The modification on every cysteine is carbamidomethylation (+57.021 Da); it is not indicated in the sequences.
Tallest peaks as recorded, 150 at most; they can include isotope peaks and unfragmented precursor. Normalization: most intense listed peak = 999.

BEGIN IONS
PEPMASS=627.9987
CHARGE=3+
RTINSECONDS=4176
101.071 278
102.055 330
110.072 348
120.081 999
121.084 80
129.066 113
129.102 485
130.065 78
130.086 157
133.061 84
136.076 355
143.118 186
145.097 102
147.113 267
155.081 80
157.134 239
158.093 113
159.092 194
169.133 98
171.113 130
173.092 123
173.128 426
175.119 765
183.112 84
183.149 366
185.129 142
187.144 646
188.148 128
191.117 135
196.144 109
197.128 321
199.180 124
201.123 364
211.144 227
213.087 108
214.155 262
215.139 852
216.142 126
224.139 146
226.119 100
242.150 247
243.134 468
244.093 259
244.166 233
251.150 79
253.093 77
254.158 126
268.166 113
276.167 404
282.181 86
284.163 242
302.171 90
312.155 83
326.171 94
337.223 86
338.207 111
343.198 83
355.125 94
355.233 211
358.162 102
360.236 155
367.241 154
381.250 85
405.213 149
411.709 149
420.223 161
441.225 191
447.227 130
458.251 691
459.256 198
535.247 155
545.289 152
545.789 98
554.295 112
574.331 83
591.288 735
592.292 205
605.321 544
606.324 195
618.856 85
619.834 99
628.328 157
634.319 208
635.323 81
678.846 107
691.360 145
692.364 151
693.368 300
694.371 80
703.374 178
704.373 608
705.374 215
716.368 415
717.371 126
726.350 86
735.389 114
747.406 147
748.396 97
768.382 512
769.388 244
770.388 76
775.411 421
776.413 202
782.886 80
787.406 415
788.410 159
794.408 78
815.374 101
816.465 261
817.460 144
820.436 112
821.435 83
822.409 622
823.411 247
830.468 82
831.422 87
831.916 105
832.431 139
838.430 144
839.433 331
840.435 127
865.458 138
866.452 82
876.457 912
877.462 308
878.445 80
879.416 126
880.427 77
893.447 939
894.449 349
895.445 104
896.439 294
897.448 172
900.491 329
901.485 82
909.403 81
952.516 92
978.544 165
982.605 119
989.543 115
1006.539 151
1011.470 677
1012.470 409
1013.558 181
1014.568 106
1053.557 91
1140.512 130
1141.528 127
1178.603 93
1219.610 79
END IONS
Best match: RPLPGGDEAITAIWETR
Confidence: 0.99
Precursor mass error: -0.1 ppm
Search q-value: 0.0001
Protein: Uridine diphosphate glucose pyrophosphatase NUDT22 (NUDT22, Q9BRQ3)
Taxon: Homo sapiens
Order not fixed by the main ion series: R1-P2, P4-D7
Fragment annotation: 175.119 (y1 +R), 276.167 (y2 +T), 405.213 (y3 +E), 591.288 (y4 +W), 704.373 (y5 +I), 775.411 (y6 +A), 876.457 (y7 +T), 989.543 (y8 +I), 254.158 (b2 +RP), 367.241 (b3 +L), 693.368 (b7), 822.409 (b8 +E), 411.709 (b8^2+), 893.447 (b9 +A), 447.227 (b9^2+), 1006.539 (b10 +I), 554.295 (b11^2+ +T), 158.093 (y1-17), 224.139 (b4-17^2+), 545.289 (b11-18^2+), 865.458 (a9), 268.166 (int. LPG), 102.055 (Imm-E), 159.092 (Imm-W), 545.789 (b11-18^2+ isotope), 592.292 (y4 isotope), 694.371 (b7 isotope), 705.374 (y5 isotope), 776.413 (y6 isotope), 823.411 (b8 isotope), 877.462 (y7 isotope), 894.449 (b9 isotope), 895.445 (b9 2nd isotope)

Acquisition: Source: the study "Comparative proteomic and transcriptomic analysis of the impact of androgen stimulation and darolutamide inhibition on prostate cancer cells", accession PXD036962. The sample was taken from Homo sapiens. The sample: strain: VCaP; material: prostate cancer cell line. The digestion used trypsin. These are HCD spectra acquired on Q Exactive Plus.